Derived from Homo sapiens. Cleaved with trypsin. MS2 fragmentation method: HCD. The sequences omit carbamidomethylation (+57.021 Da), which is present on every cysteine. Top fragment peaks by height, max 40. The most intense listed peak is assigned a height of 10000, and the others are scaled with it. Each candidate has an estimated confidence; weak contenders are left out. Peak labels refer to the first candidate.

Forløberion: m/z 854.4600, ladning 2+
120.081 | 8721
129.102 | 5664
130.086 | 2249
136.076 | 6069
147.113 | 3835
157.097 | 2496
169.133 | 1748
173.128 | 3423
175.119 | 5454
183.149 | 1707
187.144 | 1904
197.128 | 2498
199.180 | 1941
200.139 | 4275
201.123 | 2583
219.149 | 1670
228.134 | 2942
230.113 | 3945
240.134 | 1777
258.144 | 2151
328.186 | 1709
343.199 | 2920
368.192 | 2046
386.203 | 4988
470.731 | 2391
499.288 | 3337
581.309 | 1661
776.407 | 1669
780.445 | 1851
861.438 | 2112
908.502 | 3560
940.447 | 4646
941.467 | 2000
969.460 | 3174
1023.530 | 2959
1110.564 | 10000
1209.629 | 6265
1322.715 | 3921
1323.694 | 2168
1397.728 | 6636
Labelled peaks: 175.119 -> y1 | 780.445 -> y7 | 908.502 -> y8 | 1023.530 -> y9 | 1110.564 -> y10 | 1209.629 -> y11 | 1322.715 -> y12 | 776.407 -> y14(2+) | 157.097 -> b1 | 258.144 -> b2 | 386.203 -> b3 | 499.288 -> b4 | 240.134 -> b2-H2O | 368.192 -> b3-H2O | 129.102 -> a1 | 230.113 -> int TQ | 343.199 -> int TQL
Leading candidate: (+43.01)-ITQLVSDQANHVLAR, probability 0.99
Formula: C72H122N24O24 | Theoretical neutral mass: 1706.9064 Da | From protein: Kinesin-like protein KIF21A (KIF21A, Q7Z4S6) | Species: Homo sapiens | Order not shown by the fragments: A9-A14